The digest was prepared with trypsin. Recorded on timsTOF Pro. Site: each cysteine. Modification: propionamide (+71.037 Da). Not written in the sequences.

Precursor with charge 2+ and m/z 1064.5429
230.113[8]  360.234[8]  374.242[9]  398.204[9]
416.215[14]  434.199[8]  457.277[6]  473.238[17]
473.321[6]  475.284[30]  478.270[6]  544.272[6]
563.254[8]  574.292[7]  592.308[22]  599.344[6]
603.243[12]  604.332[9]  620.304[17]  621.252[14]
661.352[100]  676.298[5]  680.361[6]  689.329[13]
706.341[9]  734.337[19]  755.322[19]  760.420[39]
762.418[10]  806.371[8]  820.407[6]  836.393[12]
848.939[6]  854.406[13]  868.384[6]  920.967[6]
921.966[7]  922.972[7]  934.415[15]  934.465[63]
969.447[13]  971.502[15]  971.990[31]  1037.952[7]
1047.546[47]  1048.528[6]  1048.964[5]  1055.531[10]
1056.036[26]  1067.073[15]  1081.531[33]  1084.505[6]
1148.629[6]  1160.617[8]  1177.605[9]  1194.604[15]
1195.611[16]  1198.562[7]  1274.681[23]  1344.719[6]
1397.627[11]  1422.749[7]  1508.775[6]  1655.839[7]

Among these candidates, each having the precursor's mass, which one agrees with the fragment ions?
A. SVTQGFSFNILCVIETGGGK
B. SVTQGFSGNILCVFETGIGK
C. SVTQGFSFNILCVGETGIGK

(C)

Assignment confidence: 99%
Annotation: 230.113 = internal TQ | 374.242 = y4 | 398.204 = b4-H2O | 416.215 = b4 | 457.277 = y5-H2O | 473.238 = b5 | 475.284 = y5 | 592.308 = a6 | 604.332 = y6 | 620.304 = b6 | 661.352 = y7 | 689.329 = b7-H2O | 760.420 = y8 | 836.393 = b8-H2O | 854.406 = b8 | 920.967 = y17++ | 934.465 = y9 | 971.502 = y18++ | 1047.546 = y10 | 1055.531 = precursor-H2O++ | 1056.036 = precursor-NH3++ | 1081.531 = b10 | 1160.617 = y11 | 1177.605 = b11-NH3 | 1194.604 = b11 | 1195.611 = b11 M+1 | 1274.681 = y12 | 1508.775 = y14 | 1655.839 = y15